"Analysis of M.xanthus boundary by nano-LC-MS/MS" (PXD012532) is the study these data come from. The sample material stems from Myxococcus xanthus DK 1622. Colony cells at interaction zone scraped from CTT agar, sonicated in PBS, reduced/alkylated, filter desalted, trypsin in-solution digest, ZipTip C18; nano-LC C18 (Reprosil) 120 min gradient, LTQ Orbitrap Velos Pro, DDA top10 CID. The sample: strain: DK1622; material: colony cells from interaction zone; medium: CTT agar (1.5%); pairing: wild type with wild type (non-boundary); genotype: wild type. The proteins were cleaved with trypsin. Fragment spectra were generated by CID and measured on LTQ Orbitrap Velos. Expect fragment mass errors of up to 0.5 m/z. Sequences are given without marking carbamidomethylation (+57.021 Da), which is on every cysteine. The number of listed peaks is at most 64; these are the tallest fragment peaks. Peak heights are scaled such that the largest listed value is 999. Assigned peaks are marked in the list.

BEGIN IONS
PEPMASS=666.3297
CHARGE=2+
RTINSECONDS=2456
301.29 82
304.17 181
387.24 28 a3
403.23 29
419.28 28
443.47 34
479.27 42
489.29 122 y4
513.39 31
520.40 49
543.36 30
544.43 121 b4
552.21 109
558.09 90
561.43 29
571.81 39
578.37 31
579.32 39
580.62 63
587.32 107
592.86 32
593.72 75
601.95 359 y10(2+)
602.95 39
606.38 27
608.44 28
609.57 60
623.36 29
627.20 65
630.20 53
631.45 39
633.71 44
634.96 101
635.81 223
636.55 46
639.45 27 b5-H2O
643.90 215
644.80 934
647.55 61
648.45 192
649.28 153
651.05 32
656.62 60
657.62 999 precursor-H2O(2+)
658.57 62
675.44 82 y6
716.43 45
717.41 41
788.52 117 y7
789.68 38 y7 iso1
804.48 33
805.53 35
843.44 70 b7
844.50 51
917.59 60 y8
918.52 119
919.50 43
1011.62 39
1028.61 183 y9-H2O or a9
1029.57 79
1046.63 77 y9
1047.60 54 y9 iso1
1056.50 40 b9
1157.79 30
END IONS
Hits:
#1 EREELGENVTR	0.99
PTMs: none; Formula: C53H90N18O22; Monoisotopic mass: 1330.6477 Da; Mass error: -2.1 ppm; Explained intensity: 37%; Residues whose order the peaks leave open: G6-E7, N8-V9, T10-R11